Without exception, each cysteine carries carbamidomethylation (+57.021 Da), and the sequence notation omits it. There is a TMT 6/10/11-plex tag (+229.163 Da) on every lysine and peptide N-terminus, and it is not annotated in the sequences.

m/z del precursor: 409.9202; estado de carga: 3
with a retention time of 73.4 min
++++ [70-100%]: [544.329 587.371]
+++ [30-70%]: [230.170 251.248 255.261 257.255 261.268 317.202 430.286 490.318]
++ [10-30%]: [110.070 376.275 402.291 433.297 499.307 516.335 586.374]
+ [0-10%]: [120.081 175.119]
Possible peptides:
1) SLNPPGGK	99%
Elemental formula: C49[13C]8H96N12[15N]2O15
Calculated monoisotopic mass: 1226.7389 Da
Cleavages seen: 7 of 7
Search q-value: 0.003
Source protein: dihydropyrimidinase (MGAL_10B083983, A0A8B6H9E3)
Protein positions: 610-617
Protein's organism: Mytilus galloprovincialis
Observed mass: 1226.739 Da
Order not fixed by the main ion series: none
Fragment matches:
whole tag	230.170
b1	317.202
y1	376.275
a2	402.291
b2	430.286
y2	433.297
y3	490.318
a3	516.335
b3	544.329
y4	587.371

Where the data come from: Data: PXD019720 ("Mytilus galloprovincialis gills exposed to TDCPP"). The analysed material came from Mytilus galloprovincialis. Recorded for this sample: run type: fraction series; material: gills; mixed conditions: control, solvent control (acetone) and TDCPP 10 µg/L at 7 and 28 days; extract: high pH reversed-phase peptide fraction; fraction: fraction 6. enzyme=trypsin. Acquired on LTQ Orbitrap Elite.